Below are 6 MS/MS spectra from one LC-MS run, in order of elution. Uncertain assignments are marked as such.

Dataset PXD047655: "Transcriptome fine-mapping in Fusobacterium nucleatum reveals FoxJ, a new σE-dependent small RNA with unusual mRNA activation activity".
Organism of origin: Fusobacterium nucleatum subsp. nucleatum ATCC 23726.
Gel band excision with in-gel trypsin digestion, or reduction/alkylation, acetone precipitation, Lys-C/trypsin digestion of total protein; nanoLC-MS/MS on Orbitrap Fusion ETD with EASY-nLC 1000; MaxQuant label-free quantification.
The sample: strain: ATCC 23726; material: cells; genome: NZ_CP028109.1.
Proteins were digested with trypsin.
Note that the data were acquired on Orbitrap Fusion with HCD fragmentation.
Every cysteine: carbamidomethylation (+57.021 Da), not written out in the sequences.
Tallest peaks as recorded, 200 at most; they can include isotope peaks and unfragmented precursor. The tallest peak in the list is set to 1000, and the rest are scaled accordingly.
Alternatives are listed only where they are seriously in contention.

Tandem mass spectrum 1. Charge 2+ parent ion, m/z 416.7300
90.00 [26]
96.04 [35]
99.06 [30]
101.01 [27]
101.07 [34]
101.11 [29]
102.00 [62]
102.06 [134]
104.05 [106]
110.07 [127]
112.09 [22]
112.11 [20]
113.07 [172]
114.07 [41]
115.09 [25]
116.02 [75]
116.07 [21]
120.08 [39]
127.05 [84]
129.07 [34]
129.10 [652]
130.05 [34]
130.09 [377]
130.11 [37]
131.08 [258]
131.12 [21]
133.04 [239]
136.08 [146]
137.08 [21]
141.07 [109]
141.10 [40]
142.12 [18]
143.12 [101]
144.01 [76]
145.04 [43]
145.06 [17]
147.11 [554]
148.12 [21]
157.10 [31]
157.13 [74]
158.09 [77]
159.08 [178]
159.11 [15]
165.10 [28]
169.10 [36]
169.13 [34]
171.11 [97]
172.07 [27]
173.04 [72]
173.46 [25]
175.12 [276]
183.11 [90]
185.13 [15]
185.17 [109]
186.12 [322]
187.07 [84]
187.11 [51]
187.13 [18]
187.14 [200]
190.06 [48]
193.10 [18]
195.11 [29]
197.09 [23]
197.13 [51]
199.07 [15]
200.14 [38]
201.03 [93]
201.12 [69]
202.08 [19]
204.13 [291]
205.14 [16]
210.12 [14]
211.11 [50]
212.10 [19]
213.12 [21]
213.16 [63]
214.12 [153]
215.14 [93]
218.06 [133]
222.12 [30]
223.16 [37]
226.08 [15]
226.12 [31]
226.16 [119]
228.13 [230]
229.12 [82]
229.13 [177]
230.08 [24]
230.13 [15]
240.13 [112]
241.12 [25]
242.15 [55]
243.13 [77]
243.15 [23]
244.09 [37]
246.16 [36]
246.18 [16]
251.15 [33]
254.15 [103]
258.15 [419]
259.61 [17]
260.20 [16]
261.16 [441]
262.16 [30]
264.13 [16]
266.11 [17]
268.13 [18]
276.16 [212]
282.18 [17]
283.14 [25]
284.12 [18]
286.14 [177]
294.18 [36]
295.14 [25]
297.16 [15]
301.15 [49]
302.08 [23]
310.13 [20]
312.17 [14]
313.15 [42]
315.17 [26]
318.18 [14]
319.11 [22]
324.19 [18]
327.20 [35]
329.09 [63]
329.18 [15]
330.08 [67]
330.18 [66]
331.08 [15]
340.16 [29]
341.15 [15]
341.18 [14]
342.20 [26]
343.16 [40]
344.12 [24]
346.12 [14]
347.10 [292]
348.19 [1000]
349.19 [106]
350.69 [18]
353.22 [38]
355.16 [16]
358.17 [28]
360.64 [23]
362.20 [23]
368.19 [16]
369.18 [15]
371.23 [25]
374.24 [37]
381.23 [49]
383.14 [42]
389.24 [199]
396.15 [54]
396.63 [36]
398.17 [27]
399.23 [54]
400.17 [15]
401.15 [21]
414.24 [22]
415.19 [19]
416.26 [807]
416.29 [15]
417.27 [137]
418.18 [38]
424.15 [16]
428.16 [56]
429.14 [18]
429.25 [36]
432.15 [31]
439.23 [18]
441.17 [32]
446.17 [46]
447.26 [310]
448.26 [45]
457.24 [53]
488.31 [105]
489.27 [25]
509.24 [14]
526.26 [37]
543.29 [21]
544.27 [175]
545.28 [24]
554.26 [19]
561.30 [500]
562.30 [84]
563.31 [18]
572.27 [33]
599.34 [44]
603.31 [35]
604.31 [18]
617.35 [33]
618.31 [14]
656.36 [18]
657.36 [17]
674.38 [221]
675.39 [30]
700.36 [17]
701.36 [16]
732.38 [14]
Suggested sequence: GTINVSGGK
Estimated probability: 99%
Also possible: none close
Modified residues: none
Elemental formula: C34H61N11O13
Theoretical neutral mass: 831.4450 Da
Precursor mass error: +0.5 ppm
Share of listed intensity explained: 40%
Protein: Autotransporter beta-domain protein (HMPREF0397_1283, D5RDJ8)
Protein positions: 642-650
Precursor neutral mass: 831.445 Da
Ions assigned:
147.11	y(1)
204.13	y(2)
261.16	y(3)
348.19	y(4)
447.26	y(5)
561.30	y(6)
674.38	y(7)
159.08	b(2)
129.10	y(1)-H2O
130.09	y(1)-NH3
186.12	y(2)-H2O
187.11	y(2)-NH3
243.15	y(3)-H2O
330.18	y(4)-H2O
429.25	y(5)-H2O
543.29	y(6)-H2O
544.27	y(6)-NH3
657.36	y(7)-NH3
329.18	y(7)-NH3++
141.07	b(2)-H2O
254.15	b(3)-H2O
368.19	b(4)-H2O
369.18	b(4)-NH3
131.08	a(2)
202.08	internal SGG
283.14	internal NVS-H2O
301.15	internal NVS
327.20	internal INV
358.17	internal NVSG
414.24	internal INVS
101.11	imm. K
130.11	y(1)-H2O M+1
148.12	y(1) M+1
187.13	y(2)-H2O M+1
205.14	y(2) M+1
262.16	y(3) M+1
349.19	y(4) M+1
448.26	y(5) M+1
545.28	y(6)-NH3 M+1
562.30	y(6) M+1
563.31	y(6) M+2
675.39	y(7) M+1
Likely interfering peptide: CGEVLEK, charge 2, m/z 417.70; its peaks: b(2) 218.06, y(2) 276.16, b(3) 347.10, y(3) 389.24, b(4) 446.17, y(4) 488.31, y(5) 617.35

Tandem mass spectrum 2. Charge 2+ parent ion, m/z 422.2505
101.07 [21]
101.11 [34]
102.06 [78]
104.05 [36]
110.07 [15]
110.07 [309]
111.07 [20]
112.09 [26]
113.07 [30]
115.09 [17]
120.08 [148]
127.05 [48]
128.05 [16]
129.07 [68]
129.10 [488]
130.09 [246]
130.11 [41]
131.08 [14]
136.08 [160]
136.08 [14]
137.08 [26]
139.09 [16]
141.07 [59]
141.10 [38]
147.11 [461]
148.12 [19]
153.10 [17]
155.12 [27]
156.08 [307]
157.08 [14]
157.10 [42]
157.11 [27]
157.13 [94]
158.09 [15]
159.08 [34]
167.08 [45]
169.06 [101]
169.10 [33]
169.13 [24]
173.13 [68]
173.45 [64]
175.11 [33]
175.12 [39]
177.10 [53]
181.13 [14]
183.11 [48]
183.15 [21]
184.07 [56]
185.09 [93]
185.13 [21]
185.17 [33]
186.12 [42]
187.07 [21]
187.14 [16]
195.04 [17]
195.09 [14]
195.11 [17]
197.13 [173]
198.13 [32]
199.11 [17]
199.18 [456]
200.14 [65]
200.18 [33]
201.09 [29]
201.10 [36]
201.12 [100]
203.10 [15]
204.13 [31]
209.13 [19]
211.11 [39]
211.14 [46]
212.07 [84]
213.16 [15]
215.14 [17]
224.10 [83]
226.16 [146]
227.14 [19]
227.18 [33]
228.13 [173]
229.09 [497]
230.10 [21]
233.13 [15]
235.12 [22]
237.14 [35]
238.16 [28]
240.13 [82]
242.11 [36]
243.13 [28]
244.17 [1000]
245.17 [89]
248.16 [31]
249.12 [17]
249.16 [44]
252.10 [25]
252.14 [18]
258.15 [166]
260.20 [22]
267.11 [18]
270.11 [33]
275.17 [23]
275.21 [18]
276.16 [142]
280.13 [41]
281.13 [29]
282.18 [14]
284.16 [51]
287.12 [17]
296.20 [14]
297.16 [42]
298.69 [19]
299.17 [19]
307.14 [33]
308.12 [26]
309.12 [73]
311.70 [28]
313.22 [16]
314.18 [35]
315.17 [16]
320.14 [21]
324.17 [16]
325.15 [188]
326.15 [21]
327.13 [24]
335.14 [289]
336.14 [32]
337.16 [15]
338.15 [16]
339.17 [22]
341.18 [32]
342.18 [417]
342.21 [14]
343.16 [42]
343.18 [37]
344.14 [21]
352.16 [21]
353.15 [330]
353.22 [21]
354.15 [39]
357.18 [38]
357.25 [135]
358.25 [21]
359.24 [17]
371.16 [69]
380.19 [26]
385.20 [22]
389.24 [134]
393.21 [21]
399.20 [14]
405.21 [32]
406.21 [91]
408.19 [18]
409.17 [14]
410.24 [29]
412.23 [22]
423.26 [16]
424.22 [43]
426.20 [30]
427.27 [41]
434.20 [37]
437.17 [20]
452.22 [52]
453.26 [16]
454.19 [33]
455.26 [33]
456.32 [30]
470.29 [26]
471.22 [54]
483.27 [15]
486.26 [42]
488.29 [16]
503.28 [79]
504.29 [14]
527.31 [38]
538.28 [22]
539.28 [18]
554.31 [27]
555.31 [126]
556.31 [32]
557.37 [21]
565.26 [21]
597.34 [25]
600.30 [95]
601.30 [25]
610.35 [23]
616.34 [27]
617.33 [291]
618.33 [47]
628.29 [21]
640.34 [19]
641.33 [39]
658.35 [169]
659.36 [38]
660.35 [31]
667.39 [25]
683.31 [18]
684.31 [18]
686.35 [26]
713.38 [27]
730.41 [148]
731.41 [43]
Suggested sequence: IINNLEK
Estimated probability: 45%
Also possible: ILNNIEK (prob. 45%)
Mass alone cannot separate the I and L versions.
Precursor neutral mass: 842.486 Da
Ions assigned (best match):
147.11	y(1)
276.16	y(2)
389.24	y(3)
503.28	y(4)
617.33	y(5)
730.41	y(6)
227.18	b(2)
455.26	b(4)
129.10	y(1)-H2O
130.09	y(1)-NH3
258.15	y(2)-H2O
486.26	y(4)-NH3
600.30	y(5)-NH3
713.38	y(6)-NH3
199.18	a(2)
313.22	a(3)
427.27	a(4)
339.17	internal NLE-H2O
342.18	internal INN
357.18	internal NLE
471.22	internal NNLE
101.11	imm. K
102.06	imm. E
130.11	y(1)-H2O M+1
148.12	y(1) M+1
200.18	a(2) M+1
343.18	internal INN M+1
504.29	y(4) M+1
601.30	y(5)-NH3 M+1
618.33	y(5) M+1
731.41	y(6) M+1

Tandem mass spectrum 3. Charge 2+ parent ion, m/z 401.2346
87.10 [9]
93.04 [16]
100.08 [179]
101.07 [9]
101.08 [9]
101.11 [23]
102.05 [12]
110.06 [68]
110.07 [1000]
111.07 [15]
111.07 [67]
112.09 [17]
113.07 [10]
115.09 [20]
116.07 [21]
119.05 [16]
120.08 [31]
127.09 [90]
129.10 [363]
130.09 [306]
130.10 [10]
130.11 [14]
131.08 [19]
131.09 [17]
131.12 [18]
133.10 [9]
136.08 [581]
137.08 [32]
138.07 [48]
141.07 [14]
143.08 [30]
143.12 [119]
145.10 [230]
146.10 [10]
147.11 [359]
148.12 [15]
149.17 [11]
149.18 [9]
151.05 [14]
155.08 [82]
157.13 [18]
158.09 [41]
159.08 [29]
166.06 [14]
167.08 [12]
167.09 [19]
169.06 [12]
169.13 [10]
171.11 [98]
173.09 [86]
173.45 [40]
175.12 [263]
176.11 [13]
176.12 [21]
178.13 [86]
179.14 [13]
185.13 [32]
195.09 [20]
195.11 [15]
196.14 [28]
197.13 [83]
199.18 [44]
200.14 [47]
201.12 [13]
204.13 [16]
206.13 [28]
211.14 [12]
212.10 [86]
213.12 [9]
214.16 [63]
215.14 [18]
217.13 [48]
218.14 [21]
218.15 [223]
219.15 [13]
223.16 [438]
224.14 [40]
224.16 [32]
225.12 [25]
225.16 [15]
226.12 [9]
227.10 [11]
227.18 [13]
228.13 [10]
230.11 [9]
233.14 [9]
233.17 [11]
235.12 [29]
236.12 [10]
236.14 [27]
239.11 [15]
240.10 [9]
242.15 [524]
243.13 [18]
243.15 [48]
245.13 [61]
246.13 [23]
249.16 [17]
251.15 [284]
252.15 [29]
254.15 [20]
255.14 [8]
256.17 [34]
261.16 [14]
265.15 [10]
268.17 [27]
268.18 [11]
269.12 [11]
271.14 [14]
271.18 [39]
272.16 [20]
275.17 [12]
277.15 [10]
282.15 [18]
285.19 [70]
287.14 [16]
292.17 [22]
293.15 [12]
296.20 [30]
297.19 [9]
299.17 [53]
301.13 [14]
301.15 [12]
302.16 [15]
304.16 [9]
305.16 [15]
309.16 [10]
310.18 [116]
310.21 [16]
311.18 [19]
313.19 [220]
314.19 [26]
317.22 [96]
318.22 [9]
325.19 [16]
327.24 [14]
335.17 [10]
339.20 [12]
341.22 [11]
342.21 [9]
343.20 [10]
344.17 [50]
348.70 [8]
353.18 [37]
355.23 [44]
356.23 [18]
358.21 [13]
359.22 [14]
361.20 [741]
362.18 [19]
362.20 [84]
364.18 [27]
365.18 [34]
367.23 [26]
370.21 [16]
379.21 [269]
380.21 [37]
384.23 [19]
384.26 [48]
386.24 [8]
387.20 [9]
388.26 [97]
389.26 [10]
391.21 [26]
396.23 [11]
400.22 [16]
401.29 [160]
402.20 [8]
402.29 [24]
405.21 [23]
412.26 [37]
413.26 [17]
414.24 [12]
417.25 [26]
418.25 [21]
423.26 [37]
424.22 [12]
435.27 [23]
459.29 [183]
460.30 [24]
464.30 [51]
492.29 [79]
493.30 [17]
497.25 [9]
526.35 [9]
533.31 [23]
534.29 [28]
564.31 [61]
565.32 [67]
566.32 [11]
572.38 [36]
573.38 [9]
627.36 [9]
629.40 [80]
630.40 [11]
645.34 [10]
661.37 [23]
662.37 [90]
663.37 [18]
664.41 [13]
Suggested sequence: not identified
Precursor neutral mass: 800.455 Da

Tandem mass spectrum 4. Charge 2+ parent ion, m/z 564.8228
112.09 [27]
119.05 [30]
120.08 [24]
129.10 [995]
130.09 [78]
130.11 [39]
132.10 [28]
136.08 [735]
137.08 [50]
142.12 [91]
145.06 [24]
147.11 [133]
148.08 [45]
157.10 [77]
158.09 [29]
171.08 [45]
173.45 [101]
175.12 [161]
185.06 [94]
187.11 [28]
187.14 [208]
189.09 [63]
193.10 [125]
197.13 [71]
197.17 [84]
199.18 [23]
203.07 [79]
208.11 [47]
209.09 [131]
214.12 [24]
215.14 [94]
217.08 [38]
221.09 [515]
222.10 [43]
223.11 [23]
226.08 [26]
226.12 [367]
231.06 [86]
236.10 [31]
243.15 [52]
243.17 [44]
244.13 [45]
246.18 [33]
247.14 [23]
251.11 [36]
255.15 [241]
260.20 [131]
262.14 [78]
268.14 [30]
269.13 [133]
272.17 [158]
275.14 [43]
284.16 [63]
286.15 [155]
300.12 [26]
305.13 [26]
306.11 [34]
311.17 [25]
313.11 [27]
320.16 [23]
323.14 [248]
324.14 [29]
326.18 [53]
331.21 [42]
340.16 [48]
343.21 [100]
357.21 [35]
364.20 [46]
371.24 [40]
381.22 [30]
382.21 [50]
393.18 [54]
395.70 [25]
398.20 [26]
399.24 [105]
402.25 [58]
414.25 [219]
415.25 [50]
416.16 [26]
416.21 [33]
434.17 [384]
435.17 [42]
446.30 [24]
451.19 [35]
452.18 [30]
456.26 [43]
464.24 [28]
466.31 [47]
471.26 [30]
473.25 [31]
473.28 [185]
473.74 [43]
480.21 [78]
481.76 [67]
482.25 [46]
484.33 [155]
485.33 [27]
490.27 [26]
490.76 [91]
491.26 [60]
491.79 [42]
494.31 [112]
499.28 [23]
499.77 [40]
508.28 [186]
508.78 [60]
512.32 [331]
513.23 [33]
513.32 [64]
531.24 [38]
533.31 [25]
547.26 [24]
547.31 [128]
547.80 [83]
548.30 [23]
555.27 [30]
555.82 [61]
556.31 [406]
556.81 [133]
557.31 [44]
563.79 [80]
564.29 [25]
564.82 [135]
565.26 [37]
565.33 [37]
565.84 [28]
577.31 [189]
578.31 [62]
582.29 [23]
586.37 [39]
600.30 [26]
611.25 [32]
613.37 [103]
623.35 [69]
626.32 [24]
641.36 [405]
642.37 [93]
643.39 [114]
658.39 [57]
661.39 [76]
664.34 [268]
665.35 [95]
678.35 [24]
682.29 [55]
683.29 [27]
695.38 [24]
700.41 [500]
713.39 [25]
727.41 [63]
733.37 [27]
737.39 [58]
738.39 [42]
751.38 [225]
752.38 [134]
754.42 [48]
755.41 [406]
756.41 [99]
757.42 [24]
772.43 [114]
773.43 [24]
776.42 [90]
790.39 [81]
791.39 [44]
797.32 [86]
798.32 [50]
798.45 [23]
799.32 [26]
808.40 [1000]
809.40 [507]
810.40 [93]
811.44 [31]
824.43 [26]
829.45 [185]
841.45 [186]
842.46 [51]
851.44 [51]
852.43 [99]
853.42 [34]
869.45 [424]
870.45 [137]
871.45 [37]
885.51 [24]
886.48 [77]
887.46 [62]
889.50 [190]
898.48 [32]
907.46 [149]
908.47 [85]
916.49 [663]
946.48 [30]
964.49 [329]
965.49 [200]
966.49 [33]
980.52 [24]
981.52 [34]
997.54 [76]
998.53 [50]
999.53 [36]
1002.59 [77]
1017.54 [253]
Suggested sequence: IVSEGGIAAGVR
Estimated probability: 99%
Also possible: none close
Modified residues: none
Elemental formula: C48H85N15O16
Theoretical neutral mass: 1127.6299 Da
Precursor mass error: +1.0 ppm
Share of listed intensity explained: 16%
Protein: Alanine--tRNA ligase (alaS, A0A323TS94)
Protein positions: 674-685
Precursor neutral mass: 1127.631 Da
Ions assigned:
175.12	y(1)
331.21	y(3)
402.25	y(4)
473.28	y(5)
586.37	y(6)
643.39	y(7)
700.41	y(8)
829.45	y(9)
916.49	y(10)
508.28	y(11)++
158.09	y(1)-NH3
456.26	y(5)-NH3
811.44	y(9)-H2O
898.48	y(10)-H2O
997.54	y(11)-H2O
998.53	y(11)-NH3
499.28	y(11)-H2O++
499.77	y(11)-NH3++
555.82	prec-H2O++
556.31	prec-NH3++
564.82	prec++
112.09	imm. R-NH3
508.78	y(11)++ M+1
556.81	prec-NH3++ M+1
557.31	prec-NH3++ M+2
565.33	prec++ M+1
999.53	y(11)-NH3 M+1
Likely interfering peptide: YGVGSSYAAPR, charge 2, m/z 564.28; its peaks: b(2) 221.09, y(2) 272.17, b(3) 320.16, y(3) 343.21, y(4) 414.25, y(5) 577.31, y(6) 664.34, y(7) 751.38, y(8) 808.40, y(9) 907.46, y(10) 964.49

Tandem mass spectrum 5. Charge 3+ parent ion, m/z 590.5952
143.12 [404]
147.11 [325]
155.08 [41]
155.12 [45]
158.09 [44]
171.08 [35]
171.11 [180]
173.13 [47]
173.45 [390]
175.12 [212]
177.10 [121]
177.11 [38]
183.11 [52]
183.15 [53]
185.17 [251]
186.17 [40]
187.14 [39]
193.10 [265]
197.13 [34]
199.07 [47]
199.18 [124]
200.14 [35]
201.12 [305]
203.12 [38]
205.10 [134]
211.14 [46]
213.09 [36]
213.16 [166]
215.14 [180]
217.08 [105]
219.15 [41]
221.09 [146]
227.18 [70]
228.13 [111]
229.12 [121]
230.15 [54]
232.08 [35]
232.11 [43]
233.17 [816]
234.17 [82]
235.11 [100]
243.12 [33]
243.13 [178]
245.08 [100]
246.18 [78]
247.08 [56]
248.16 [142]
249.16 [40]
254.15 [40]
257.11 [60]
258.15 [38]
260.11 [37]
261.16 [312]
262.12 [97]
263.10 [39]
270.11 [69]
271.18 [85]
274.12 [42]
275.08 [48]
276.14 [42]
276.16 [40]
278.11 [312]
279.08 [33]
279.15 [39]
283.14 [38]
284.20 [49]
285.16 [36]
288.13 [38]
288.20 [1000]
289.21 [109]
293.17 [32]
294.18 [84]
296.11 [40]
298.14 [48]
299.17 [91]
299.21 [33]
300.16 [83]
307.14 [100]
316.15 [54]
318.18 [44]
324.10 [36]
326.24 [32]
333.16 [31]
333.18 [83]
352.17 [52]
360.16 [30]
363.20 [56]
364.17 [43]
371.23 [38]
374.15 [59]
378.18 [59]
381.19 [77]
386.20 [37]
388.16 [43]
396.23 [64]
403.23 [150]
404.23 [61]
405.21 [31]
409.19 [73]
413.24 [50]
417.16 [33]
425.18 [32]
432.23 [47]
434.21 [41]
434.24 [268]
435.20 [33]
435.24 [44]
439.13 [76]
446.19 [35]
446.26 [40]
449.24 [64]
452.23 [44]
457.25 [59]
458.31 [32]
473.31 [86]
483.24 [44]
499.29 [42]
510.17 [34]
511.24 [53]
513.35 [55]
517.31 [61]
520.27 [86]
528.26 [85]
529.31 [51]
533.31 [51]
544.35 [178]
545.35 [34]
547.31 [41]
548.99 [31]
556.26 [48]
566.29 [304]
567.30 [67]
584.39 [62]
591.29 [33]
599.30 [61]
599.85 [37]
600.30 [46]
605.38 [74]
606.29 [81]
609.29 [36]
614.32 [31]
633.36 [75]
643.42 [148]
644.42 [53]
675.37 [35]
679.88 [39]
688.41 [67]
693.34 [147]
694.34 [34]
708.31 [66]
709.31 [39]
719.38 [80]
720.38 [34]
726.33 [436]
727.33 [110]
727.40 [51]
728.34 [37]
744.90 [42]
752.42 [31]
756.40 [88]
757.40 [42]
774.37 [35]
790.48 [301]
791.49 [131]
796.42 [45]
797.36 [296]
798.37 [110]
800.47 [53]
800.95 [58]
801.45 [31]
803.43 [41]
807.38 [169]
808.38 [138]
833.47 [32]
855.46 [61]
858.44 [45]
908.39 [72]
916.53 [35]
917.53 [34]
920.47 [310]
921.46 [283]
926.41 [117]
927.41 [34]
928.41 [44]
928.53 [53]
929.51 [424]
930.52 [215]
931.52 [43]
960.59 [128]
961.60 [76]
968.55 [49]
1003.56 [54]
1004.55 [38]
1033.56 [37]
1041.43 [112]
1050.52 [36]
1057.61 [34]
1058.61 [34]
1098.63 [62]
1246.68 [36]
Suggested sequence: no confident match
Precursor neutral mass: 1768.764 Da

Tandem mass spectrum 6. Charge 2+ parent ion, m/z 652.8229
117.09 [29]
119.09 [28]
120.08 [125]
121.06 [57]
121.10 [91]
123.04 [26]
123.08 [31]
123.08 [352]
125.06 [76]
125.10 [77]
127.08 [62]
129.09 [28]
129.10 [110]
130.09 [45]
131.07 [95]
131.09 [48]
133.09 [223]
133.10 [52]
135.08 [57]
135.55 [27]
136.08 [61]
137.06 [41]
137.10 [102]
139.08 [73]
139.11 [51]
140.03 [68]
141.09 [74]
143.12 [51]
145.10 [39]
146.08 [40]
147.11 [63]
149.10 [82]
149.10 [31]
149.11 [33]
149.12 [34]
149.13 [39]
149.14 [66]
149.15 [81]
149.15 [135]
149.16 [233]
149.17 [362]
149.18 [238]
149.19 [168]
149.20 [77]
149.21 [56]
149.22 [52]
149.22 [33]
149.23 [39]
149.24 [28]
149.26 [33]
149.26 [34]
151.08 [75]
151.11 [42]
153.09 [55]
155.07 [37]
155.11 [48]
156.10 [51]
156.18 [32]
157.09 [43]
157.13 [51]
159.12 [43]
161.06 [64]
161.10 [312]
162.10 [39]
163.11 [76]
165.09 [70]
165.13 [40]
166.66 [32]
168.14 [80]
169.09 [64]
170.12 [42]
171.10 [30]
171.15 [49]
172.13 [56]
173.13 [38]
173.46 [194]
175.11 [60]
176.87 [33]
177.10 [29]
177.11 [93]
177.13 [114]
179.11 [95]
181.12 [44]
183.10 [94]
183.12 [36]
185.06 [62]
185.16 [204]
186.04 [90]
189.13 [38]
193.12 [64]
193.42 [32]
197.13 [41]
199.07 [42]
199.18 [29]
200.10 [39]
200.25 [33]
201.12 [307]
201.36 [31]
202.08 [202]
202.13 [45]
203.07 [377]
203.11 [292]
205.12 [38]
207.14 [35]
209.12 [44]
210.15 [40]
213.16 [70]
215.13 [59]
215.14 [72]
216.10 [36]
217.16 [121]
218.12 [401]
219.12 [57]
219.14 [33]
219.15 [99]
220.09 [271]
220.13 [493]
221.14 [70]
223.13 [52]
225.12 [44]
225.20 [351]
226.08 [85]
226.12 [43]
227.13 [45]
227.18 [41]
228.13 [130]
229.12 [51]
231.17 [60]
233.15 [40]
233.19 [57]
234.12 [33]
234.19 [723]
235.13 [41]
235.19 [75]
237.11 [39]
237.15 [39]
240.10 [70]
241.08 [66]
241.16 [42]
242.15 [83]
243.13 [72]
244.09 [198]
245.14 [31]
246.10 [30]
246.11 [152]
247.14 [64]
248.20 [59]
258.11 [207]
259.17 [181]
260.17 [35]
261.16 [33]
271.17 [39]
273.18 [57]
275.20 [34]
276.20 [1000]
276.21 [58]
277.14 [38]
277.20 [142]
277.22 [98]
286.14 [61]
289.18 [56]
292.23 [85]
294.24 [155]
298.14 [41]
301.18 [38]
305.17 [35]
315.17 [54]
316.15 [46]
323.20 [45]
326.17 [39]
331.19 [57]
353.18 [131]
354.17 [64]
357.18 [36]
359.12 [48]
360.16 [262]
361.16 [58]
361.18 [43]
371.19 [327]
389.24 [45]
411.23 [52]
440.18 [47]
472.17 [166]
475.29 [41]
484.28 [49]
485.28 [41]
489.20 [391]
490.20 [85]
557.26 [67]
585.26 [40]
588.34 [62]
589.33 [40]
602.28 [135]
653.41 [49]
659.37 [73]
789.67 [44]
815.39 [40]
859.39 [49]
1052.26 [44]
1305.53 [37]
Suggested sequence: no peptide assigned
Precursor neutral mass: 1303.631 Da